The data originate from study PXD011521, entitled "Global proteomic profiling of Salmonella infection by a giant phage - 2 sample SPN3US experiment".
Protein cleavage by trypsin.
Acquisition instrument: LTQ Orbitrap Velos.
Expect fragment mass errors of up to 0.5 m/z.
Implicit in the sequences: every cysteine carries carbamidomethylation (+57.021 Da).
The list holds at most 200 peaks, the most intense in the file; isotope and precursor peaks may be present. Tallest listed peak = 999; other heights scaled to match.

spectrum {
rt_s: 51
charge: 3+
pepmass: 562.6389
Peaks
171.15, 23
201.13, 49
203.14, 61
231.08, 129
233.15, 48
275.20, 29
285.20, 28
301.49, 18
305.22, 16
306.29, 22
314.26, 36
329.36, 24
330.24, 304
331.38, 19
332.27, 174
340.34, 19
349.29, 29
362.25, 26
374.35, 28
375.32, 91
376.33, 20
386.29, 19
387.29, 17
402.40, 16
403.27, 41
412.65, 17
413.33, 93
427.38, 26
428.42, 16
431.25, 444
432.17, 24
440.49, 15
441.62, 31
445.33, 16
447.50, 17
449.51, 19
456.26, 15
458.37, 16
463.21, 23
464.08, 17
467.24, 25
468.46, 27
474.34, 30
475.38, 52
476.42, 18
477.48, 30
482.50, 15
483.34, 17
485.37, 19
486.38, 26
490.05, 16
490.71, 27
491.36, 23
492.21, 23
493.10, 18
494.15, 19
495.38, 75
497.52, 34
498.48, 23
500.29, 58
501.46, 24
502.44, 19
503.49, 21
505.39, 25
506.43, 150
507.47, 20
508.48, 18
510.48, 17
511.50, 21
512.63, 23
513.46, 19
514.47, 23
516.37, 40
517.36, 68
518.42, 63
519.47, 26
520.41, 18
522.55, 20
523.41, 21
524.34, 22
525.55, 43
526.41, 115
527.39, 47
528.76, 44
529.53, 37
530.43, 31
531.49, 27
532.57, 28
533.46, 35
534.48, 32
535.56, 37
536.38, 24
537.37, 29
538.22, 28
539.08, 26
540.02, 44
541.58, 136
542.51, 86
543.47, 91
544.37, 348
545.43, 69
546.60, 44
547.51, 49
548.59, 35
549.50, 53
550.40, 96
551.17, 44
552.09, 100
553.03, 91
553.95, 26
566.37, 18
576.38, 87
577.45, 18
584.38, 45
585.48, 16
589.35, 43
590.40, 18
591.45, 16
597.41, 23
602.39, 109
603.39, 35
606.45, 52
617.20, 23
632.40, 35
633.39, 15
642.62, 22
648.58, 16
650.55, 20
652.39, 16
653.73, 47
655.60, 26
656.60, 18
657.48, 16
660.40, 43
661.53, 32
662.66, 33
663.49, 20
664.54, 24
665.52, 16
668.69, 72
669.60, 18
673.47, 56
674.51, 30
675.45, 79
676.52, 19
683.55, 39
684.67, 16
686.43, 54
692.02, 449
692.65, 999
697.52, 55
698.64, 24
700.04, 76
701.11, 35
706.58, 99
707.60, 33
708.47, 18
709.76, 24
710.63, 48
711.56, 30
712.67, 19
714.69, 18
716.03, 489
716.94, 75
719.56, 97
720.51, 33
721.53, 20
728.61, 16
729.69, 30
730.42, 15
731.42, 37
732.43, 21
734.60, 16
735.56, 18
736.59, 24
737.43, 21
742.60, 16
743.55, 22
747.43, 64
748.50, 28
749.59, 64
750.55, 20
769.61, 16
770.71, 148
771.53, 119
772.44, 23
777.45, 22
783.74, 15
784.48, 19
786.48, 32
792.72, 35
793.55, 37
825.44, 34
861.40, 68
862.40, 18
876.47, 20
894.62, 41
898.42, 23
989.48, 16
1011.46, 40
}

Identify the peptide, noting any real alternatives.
{"VQGPTTLQGEVTISGAK": "99%"}

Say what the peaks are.
y3 = 275.20; b3 = 285.20; y4 = 362.25; b8^2 = 413.33; y9^2 = 431.25; y5 = 475.38; y5 13C = 476.42; b10^2 = 506.43; y11^2 = 552.09; y6 = 576.38; y6 13C = 577.45; b6 = 584.38; b6 13C = 585.48; y12^2 = 602.39; y7 = 675.45; y7 13C = 676.52; y14-H2O^2 = 692.65; b14^2 = 706.58; b16^2 = 770.71; b8 = 825.44; b10 = 1011.46